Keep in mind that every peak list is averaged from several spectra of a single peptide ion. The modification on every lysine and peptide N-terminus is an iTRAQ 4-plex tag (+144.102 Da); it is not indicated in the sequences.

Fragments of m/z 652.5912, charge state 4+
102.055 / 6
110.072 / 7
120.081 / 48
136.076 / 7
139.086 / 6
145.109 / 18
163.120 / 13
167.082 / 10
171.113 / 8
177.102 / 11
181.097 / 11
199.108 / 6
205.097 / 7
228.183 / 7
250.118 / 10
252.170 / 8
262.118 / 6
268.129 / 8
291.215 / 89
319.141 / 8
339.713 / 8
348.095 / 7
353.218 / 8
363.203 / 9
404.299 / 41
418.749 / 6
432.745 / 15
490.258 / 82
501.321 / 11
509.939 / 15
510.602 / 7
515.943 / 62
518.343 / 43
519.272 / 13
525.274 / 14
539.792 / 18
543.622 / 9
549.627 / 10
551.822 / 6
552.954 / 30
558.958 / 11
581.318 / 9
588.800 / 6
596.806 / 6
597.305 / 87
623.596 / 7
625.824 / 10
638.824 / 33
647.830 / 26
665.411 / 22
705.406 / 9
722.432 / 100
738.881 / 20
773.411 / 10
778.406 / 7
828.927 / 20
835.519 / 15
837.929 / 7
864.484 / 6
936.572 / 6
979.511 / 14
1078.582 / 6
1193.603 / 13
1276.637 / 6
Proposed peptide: KFNGEDVDTIS[+79.9663]PTLGFNIK 0.95
Elemental formula: C106[13C]9H184N26[15N]3O37P
Theoretical neutral mass: 2606.3359 Da
Intensity explained: 70%
Backbone bonds with an ion: 13 of 18
Protein's organism: Mus musculus
Peaks accounted for:
y1	291.215
y2	404.299
y3	518.343
y4	665.411
y5	722.432
y6	835.519
y7	936.572
b3(2+)	339.713
b5	864.484
b5(2+)	432.745
b6	979.511
b6(2+)	490.258
b7	1078.582
b7(2+)	539.792
b8	1193.603
b8(2+)	597.305
b9(2+)	647.830
y3-NH3	501.321
y5-NH3	705.406
y9-H3PO4(2+)	551.822
b9-H2O	1276.637
b9-H2O(2+)	638.824
b11-H3PO4(2+)	738.881
b13-H3PO4(2+)	837.929
int. LG	171.113
int. GF-CO	177.102
int. PT-H2O	181.097
int. PT	199.108
int. GF	205.097
int. FN	262.118
int. FNG	319.141
imm(E)	102.055
imm(F)	120.081
intact tag	145.109

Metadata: Source species: Mus musculus. Fragmented by HCD.